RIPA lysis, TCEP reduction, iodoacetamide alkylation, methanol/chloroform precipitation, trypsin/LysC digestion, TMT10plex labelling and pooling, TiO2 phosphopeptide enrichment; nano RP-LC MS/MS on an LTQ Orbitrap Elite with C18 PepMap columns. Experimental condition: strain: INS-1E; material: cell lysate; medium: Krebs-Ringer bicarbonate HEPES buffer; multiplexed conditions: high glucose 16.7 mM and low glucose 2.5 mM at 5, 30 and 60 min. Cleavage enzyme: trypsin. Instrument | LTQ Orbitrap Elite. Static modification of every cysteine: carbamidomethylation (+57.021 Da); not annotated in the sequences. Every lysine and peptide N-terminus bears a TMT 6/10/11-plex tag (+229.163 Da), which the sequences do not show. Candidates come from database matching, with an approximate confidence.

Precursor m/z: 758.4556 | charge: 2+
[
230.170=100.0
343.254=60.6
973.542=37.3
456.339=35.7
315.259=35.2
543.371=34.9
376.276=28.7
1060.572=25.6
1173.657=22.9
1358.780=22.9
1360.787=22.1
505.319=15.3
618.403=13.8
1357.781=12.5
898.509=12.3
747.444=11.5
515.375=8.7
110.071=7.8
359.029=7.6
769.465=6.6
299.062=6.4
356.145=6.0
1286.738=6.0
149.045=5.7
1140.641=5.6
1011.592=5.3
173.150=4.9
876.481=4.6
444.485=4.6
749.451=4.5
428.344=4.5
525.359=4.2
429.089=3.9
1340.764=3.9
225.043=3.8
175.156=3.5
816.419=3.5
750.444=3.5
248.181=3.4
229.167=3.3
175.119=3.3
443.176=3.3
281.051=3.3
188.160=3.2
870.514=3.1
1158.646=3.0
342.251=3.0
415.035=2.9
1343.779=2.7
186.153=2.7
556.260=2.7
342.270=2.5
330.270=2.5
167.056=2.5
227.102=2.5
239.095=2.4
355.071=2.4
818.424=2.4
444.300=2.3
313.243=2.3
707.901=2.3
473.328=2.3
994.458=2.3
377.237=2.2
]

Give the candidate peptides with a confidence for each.
ILSPEEIEK
ID confidence: high

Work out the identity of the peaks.
376.276 [y1], 505.319 [y2], 618.403 [y3], 747.444 [y4], 876.481 [y5], 973.542 [y6], 1060.572 [y7], 1173.657 [y8], 343.254 [b1], 456.339 [b2], 543.371 [b3], 769.465 [b5], 898.509 [b6], 1011.592 [b7], 1140.641 [b8], 525.359 [b3-H2O], 315.259 [a1], 428.344 [a2], 515.375 [a3], 870.514 [a6], 749.451 [p-H2O++], 227.102 [PE internal], 356.145 [PEE internal], 443.176 [SPEE internal], 230.170 [tag ion]

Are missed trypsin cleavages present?
No missed cleavages.

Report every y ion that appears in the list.
y1, y2, y3, y4, y5, y6, y7 and y8.

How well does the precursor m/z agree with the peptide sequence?
m/z calculated: 758.4554. Resulting error: +0.3 ppm.